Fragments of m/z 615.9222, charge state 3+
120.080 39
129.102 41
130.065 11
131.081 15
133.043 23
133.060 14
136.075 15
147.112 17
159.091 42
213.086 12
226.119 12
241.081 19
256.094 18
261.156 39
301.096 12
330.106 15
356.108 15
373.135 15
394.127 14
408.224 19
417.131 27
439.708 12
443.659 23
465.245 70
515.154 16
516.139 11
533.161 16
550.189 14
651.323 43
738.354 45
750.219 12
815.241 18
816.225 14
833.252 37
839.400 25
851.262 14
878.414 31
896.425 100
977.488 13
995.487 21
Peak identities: y1+ +K at 147.112; y2+ +N at 261.156; y2++ at 131.081; y3+ +F at 408.224; y4+ +G at 465.245; y5+ +W at 651.323; y6+ +S at 738.354; y7+ +T at 839.400; y8+ +G at 896.425; y9+ +V at 995.487; b3+ +QED at 373.135; b4+ +C(+57.02) at 533.161; b6+ +C(+57.02)G at 750.219; b7+ +T at 851.262; y1-H2O+ at 129.102; y8-H2O+ at 878.414; y8-H2O++ at 439.708; y9-H2O+ at 977.488; b2-NH3+ at 241.081; b3-NH3+ at 356.108; b4-H2O+ at 515.154; b4-NH3+ at 516.139; b7-H2O+ at 833.252; immonium F at 120.080; immonium C(cam) at 133.043; immonium W at 159.091
Peptide matches: {"QEDC(+57.02)C(+57.02)GTVGTSWGFNK": "firm"}
Error: -0.5 ppm; Intensity explained: 77%; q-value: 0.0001; Order not fixed by the main ion series: Q1-D3, C5-G6

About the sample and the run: Sample source (organism): Homo sapiens. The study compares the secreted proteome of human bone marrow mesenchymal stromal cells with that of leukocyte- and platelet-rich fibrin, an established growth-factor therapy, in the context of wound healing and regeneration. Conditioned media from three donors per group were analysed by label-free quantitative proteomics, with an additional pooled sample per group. Conditions of this sample: material: L-PRF conditioned medium; extract: conditioned medium, 3 kDa ultrafiltration. The proteins underwent trypsin digestion. The instrument in this experiment was LTQ Orbitrap Elite; ions were fragmented by HCD.